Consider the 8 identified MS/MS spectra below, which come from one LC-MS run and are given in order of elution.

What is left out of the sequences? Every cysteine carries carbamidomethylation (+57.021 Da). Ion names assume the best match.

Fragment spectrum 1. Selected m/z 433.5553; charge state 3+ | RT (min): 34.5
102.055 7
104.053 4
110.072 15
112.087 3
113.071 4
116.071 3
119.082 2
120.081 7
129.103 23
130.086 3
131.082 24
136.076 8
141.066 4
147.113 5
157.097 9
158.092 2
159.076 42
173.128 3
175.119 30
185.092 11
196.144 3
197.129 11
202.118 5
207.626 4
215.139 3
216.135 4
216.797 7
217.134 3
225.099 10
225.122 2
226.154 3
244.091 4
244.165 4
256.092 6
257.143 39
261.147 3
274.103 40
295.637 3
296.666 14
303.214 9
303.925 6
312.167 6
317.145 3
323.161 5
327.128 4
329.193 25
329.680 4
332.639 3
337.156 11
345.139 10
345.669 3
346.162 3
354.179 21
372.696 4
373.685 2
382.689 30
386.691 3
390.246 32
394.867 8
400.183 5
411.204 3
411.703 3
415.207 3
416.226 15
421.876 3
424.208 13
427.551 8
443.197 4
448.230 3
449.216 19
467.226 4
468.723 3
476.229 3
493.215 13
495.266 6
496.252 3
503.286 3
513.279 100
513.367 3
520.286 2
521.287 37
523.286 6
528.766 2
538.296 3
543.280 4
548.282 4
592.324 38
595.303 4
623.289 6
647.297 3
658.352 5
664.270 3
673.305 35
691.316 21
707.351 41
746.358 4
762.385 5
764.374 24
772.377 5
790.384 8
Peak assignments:
| m/z | ion |
|---|---|
| 102.055 | a1 |
| 110.072 | imm H |
| 112.087 | imm R-NH3 |
| 120.081 | imm F |
| 158.092 | y1-NH3 |
| 175.119 | y1 |
| 207.626 | y3-H2O++ |
| 215.139 | a2 |
| 225.122 | b2-H2O |
| 303.214 | y2 |
| 329.680 | y5++ |
| 427.551 | prec-H2O+++ |
| 476.229 | b4-H2O |
| 528.766 | y8++ |
| 623.289 | b5-H2O |
| 658.352 | y5 |
First choice: ELNHFPEEKR, 0.90
Chemical formula: C57H87N17O18; Share of listed intensity explained: 11%; Bonds covered: 4 of 9; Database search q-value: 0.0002; Protein match: Ferrochelatase, mitochondrial (Fech, P22315); Protein's organism: Mus musculus

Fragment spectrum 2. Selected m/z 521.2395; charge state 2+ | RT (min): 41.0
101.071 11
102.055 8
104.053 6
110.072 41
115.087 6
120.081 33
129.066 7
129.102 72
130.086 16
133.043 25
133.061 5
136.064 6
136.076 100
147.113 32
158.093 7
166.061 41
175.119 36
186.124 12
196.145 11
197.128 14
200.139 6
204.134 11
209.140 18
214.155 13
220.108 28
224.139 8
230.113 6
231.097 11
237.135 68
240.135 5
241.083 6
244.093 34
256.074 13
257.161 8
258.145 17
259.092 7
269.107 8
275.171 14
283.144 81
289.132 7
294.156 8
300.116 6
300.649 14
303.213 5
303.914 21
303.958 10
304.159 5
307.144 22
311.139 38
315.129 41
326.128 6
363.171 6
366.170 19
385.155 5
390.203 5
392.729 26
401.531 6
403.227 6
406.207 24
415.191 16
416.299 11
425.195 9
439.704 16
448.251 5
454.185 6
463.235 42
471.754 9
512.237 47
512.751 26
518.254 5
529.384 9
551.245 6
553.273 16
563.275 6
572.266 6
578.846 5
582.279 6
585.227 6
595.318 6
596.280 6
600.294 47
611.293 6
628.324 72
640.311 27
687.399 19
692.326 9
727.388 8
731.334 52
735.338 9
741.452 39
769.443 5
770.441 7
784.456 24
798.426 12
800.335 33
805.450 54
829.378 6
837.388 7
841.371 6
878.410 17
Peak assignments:
| m/z | ion |
|---|---|
| 104.053 | imm M |
| 110.072 | imm H |
| 120.081 | imm F |
| 129.102 | y1-H2O |
| 130.086 | y1-NH3 |
| 133.043 | imm C(cam) |
| 136.076 | imm Y |
| 147.113 | y1 |
| 283.144 | a2 |
| 289.132 | y2-H2O |
| 294.156 | internal HGV |
| 300.649 | y5++ |
| 307.144 | y2 |
| 311.139 | b2 |
| 326.128 | internal MHG |
| 366.170 | y6++ |
| 406.207 | y3 |
| 425.195 | internal MHGV |
| 439.704 | y7++ |
| 454.185 | internal HGVC |
| 463.235 | y4 |
| 512.237 | prec-H2O++ |
| 600.294 | y5 |
| 731.334 | y6 |
| 878.410 | y7 |
First choice: YFMHGVCK, 0.90
Chemical formula: C47H68N12O11S2; Share of listed intensity explained: 42%; Bonds covered: 7 of 7; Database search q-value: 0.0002; Protein match: E3 ubiquitin-protein ligase makorin-1 (Mkrn1, Q9QXP6); Protein's organism: Mus musculus

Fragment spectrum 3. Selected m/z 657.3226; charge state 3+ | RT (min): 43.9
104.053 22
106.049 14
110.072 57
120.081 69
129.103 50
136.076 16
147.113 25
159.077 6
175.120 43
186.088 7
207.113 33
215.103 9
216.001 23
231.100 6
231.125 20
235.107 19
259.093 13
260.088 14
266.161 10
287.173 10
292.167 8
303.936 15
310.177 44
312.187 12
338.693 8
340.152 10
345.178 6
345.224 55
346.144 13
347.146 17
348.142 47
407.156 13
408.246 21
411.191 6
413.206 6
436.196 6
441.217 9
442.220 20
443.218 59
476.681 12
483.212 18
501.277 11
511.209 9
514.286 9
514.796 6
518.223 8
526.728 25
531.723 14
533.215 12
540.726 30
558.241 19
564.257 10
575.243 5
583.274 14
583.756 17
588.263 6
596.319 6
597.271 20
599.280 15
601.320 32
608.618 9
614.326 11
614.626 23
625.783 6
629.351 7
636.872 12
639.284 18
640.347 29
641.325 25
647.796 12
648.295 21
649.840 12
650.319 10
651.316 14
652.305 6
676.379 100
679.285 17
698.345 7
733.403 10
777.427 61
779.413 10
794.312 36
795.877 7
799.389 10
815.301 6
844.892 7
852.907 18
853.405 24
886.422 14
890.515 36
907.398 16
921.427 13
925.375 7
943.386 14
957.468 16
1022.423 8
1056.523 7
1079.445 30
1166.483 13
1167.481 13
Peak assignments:
| m/z | ion |
|---|---|
| 104.053 | imm M |
| 110.072 | imm H |
| 136.076 | imm Y |
| 175.120 | y1 |
| 266.161 | b2 |
| 338.693 | y6++ |
| 514.286 | y9++ |
| 531.723 | b9-H2O++ |
| 540.726 | b9++ |
| 588.263 | b10-H2O++ |
| 597.271 | b10++ |
| 614.626 | y16+++ |
| 639.284 | b11-NH3++ |
| 647.796 | b11++ |
| 649.840 | y12-H2O++ |
| 650.319 | y12-NH3++ |
| 651.316 | prec-H2O+++ |
| 676.379 | y6 |
| 777.427 | y7 |
| 795.877 | y14++ |
| 852.907 | y15++ |
| 853.405 | y15++ 13C |
| 890.515 | y8 |
| 921.427 | y16++ |
| 925.375 | b8-H2O |
| 943.386 | b8 |
First choice: KHNNCMASHLTPAVYAR, 0.98
Chemical formula: C83H132N28O24S2; Share of listed intensity explained: 33%; Bonds covered: 8 of 16; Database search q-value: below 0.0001; Protein match: Creatine kinase U-type, mitochondrial (Ckmt1, P30275); Protein's organism: Mus musculus

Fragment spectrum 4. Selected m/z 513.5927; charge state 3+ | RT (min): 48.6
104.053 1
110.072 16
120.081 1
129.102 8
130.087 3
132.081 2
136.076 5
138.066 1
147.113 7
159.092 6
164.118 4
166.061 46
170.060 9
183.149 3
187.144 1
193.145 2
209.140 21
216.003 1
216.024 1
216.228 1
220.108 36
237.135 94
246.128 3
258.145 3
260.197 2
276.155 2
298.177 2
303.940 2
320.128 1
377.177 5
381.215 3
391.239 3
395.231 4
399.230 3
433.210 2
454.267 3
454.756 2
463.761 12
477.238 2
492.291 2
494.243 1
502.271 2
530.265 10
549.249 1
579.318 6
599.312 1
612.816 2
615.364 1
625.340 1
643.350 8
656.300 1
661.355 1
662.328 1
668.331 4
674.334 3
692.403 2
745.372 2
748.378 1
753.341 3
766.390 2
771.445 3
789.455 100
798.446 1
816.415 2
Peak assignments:
| m/z | ion |
|---|---|
| 110.072 | imm H |
| 129.102 | y1-H2O |
| 130.087 | y1-NH3 |
| 147.113 | y1 |
| 159.092 | imm W |
| 258.145 | y2-H2O |
| 276.155 | y2 |
| 477.238 | y9++ |
| 612.816 | y12++ |
| 668.331 | y13-NH3++ |
| 674.334 | y6 |
| 745.372 | y7 |
| 816.415 | y8 |
First choice: WQATVHAAPSVDEK, 0.90
Chemical formula: C68H103N19O22; Share of listed intensity explained: 12%; Bonds covered: 7 of 13; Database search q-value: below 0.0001; Protein match: Large ribosomal subunit protein mL65 (Mrps30, Q9D0G0); Protein's organism: Mus musculus
Likely interfering peptide: VHPISTMIK, charge 2, m/z 513.30; its peaks: b2 237.135, y2 260.197, y3 391.239, y5 579.318, y6 692.403, b7 766.390, y7 789.455

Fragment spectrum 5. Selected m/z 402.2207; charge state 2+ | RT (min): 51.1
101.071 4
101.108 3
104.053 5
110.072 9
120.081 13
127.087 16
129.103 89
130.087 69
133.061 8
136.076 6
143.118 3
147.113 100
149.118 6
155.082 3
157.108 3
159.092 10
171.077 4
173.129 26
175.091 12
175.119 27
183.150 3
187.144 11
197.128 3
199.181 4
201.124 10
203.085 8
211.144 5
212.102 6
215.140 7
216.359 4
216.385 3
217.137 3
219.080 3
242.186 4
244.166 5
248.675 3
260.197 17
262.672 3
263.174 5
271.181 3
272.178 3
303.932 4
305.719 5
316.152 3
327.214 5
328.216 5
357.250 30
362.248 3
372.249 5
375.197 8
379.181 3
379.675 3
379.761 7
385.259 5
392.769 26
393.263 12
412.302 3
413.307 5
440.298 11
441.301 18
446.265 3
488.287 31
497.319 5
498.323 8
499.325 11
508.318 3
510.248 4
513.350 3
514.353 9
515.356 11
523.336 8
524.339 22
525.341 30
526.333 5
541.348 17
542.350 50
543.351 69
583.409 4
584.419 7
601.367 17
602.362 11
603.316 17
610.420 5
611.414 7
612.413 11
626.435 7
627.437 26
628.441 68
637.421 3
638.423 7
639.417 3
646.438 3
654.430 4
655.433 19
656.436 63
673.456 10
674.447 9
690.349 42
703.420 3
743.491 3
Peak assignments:
| m/z | ion |
|---|---|
| 101.108 | imm K |
| 104.053 | imm M |
| 129.103 | y1-H2O |
| 130.087 | y1-NH3 |
| 147.113 | y1 |
| 173.129 | a2 |
| 201.124 | b2 |
| 242.186 | y2-H2O |
| 260.197 | y2 |
| 316.152 | b3 |
| 357.250 | y3 |
| 488.287 | y4 |
| 603.316 | y5 |
| 690.349 | y6 |
First choice: LSDMPLK, 0.99
Chemical formula: C35H62N8O11S; Share of listed intensity explained: 34%; Bonds covered: 6 of 6; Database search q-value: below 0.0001; Protein match: UDP-glucose:glycoprotein glucosyltransferase 1 (Uggt1, Q6P5E4); Protein's organism: Mus musculus
Likely interfering peptide: RGILTLK, charge 2, m/z 400.77; its peaks: b3 327.214, b4 440.298, b5 541.348, b6 654.430

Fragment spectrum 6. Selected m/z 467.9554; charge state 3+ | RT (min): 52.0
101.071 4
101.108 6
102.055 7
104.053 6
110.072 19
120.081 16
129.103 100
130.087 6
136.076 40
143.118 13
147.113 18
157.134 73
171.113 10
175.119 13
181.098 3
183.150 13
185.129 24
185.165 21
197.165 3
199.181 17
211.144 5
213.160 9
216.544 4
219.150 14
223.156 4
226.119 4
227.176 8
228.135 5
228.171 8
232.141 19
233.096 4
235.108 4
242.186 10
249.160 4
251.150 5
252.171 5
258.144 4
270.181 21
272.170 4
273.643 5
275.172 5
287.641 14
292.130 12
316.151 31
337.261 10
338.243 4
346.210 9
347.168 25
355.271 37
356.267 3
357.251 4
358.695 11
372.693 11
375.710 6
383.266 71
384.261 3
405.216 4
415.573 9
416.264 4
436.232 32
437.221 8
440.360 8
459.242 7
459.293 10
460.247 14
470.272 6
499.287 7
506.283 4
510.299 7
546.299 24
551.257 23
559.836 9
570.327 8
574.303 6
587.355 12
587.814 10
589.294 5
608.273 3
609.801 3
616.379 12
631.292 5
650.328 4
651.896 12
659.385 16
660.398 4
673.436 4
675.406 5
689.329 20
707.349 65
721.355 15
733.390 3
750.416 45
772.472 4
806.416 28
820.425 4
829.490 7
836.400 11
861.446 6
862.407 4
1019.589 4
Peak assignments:
| m/z | ion |
|---|---|
| 101.108 | imm K |
| 102.055 | imm E |
| 104.053 | imm M |
| 129.103 | y1-H2O |
| 130.087 | y1-NH3 |
| 143.118 | a2 |
| 147.113 | y1 |
| 171.113 | b2 |
| 355.271 | a4 |
| 356.267 | y3-H2O |
| 357.251 | y3-NH3 |
| 383.266 | b4 |
| 506.283 | b10-NH3++ |
| 510.299 | y9++ |
| 559.836 | y10++ |
| 616.379 | y11++ |
| 651.896 | y12++ |
| 1019.589 | y9 |
First choice: VAIVSMKGEIVKK, 0.90
Chemical formula: C63H116N16O17S; Share of listed intensity explained: 25%; Bonds covered: 5 of 12; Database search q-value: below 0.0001; Protein match: Bifunctional UDP-N-acetylglucosamine 2-epimerase/N-acetylmannosamine kinase (Gne, Q91WG8); Protein's organism: Mus musculus
Likely interfering peptide: HLADHGLLSGVQR, charge 3, m/z 468.26; its peaks: y1 175.119, b2 251.150, y5 546.299, b6 631.292, y6 659.385, y7 772.472, y8 829.490

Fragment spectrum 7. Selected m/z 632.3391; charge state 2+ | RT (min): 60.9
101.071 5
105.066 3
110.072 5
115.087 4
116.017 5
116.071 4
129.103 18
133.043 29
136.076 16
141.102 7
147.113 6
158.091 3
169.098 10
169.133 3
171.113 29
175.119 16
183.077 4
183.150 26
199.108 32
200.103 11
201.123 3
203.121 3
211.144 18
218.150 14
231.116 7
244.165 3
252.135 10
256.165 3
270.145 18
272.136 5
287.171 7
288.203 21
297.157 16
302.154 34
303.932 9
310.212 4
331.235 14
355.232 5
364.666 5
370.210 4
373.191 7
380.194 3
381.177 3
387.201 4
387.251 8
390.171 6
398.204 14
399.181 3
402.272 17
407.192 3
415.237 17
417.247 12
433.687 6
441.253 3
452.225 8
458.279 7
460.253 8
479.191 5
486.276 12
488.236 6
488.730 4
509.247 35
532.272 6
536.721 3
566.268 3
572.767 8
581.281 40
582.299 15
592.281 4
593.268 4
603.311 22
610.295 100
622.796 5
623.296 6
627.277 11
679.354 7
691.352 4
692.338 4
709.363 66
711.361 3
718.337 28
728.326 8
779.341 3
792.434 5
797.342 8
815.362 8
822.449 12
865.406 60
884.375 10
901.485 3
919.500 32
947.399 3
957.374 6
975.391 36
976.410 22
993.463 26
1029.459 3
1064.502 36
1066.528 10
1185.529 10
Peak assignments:
| m/z | ion |
|---|---|
| 136.076 | imm Y |
| 158.091 | y1-NH3 |
| 175.119 | y1 |
| 272.136 | y2-NH3 |
| 452.225 | y3 |
| 679.354 | y6 |
| 792.434 | y7 |
First choice: KDDILGVAYNR, 0.90
Chemical formula: C55H90N16O18; Share of listed intensity explained: 5%; Bonds covered: 4 of 10; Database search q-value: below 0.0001; Protein match: Fermitin family homolog 1 (Fermt1, P59113); Protein's organism: Mus musculus
Likely interfering peptide: KYDGYTSCPLVTGYNR, charge 3, m/z 631.97; its peaks: b3 407.192, y4 509.247, y5 610.295, b5 627.277, y6 709.363, b6 728.326, b7 815.362, y7 822.449, y8 919.500, b8 975.391, b10 1185.529

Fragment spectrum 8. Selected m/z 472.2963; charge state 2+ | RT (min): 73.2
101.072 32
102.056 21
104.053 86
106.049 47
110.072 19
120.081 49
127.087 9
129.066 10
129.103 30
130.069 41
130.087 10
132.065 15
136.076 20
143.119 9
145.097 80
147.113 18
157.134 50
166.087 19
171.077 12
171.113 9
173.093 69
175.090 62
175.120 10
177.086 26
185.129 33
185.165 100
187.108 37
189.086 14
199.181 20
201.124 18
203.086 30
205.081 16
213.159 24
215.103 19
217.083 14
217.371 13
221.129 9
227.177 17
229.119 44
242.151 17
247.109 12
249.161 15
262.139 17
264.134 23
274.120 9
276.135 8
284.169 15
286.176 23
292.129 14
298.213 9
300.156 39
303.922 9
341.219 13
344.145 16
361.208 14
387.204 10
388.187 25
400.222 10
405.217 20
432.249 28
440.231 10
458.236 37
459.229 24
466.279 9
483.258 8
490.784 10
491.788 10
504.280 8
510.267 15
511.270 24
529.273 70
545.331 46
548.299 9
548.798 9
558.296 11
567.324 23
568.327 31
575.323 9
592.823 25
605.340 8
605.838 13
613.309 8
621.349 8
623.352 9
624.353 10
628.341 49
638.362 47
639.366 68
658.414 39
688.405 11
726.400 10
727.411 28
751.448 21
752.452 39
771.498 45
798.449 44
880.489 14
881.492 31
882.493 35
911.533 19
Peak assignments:
| m/z | ion |
|---|---|
| 129.103 | y1-H2O |
| 130.087 | y1-NH3 |
| 145.097 | a2 |
| 147.113 | y1 |
| 173.093 | b2 |
| 262.139 | y2 |
| 286.176 | b3 |
| 361.208 | y3 |
| 432.249 | y4 |
| 545.331 | y5 |
| 658.414 | y6 |
| 771.498 | y7 |
First choice: TALLIAVDK, 0.99
Chemical formula: C43H78N10O13; Share of listed intensity explained: 17%; Bonds covered: 7 of 8; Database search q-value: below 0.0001; Protein match: 2-5A-dependent ribonuclease (Rnasel, Q05921); Protein's organism: Mus musculus
Likely interfering peptide: VIQYLAVVASSHK, charge 3, m/z 472.27; its peaks: b2 213.159, b3 341.219, y4 458.236, b4 504.280, y5 529.273, y6 628.341, b6 688.405, y7 727.411, y8 798.449, y9 911.533

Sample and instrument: The material is from Mus musculus. Sample details: genotype: wild type; health: healthy. Protein digestion was performed with trypsin. Acquisition details: instrument Q Exactive HF-X, fragmentation HCD.